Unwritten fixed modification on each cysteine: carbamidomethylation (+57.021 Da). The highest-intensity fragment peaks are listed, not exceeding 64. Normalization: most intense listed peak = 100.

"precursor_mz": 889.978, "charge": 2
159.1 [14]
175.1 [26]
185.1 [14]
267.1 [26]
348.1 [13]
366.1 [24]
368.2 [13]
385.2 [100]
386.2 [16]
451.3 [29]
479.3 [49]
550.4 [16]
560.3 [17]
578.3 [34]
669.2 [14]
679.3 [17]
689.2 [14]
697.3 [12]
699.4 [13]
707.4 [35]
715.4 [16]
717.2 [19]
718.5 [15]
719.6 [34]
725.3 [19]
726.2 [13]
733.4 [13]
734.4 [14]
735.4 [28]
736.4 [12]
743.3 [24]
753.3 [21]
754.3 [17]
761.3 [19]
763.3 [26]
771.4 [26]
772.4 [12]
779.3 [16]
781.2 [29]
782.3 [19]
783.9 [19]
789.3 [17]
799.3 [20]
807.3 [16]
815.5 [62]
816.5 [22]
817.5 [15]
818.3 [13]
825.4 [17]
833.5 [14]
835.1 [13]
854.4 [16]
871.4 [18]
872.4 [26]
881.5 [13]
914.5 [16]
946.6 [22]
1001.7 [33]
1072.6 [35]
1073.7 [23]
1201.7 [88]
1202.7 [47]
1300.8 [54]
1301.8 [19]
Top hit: LVEHVEASVPAFDPLR
ID confidence: 99%
Mods: none; Formula: C81H127N21O24; Theoretical neutral mass: 1777.9363 Da; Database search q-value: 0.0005
Fragment assignments: 385.2 is y3, 1201.7 is y11, 815.5 is y7, 1300.8 is y12, 479.3 is b4, 1202.7 is y11 iso1, 1072.6 is y10, 707.4 is b6, 578.3 is b5, 719.6 is y13^2+, 1001.7 is y9, 451.3 is a4, 175.1 is y1, 1073.7 is y10 iso1, 946.6 is b9-H2O, 816.5 is y7 iso1, 1301.8 is y12 iso1, 560.3 is b5-H2O, 679.3 is a6, 550.4 is a5, 914.5 is y8, 386.2 is y3 iso1, 718.5 is y6, 833.5 is y15^2+, 185.1 is a2, 368.2 is y3-NH3

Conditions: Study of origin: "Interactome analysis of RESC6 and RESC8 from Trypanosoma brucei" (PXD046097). Species of origin: Trypanosoma brucei. Sample details: strain: procyclic form 29-13; material: mitochondrial extract; extract: streptavidin pulldown of biotinylated proteins; genotype: RESC6-TurboID, RESC14 RNAi. Digestion of the proteins employed trypsin. How were the spectra acquired? On Orbitrap Fusion Lumos, using HCD. Fragment masses are of low resolution, good to about 0.5 m/z.